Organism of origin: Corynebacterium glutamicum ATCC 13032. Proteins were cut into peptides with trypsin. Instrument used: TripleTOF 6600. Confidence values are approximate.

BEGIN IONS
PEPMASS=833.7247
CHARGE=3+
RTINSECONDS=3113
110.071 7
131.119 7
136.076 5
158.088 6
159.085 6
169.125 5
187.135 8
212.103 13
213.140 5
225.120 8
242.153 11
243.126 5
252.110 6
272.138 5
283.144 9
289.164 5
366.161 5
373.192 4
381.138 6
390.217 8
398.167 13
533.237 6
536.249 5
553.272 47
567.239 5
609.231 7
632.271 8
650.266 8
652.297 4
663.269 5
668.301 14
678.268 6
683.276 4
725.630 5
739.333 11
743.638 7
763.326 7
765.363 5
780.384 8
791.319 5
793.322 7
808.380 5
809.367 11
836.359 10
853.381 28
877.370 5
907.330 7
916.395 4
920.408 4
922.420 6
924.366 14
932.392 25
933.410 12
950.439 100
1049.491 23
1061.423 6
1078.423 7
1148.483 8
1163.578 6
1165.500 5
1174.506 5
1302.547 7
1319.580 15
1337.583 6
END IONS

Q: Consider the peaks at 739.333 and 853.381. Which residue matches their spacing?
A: The observed gap, 114.048, agrees with the residue mass of asparagine (N), 114.043.

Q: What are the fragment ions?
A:
- 289.16: y3
- 390.22: y4
- 553.27: y5
- 668.30: y6
- 739.33: y7
- 853.38: y8
- 950.44: y9
- 1049.49: y10
- 242.15: b2
- 808.38: b6
- 922.42: b7
- 1165.50: b9
- 1337.58: b11
- 272.14: y3-17
- 536.25: y5-17
- 836.36: y8-17
- 933.41: y9-17
- 780.38: y15-18^2
- 225.12: b2-17
- 1148.48: b9-17
- 1319.58: b11-18
- 212.10: int. PN
- 252.11: int. NH
- 398.17: int. PNAD
- 110.07: immonium H
- 136.08: immonium Y

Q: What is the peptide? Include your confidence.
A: LQEWNHNQDATIVPNADYTGGR
How sure: confident

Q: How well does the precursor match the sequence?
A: The expected m/z is 833.7264, making the error -2.1 ppm.

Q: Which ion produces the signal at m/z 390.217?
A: m/z 390.217 corresponds to y4, i.e. the last 4 residues (TGGR), charge 1+.

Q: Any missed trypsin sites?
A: Count: 0.

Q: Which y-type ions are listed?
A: y3, y4, y5, y6, y7, y8, y9 and y10.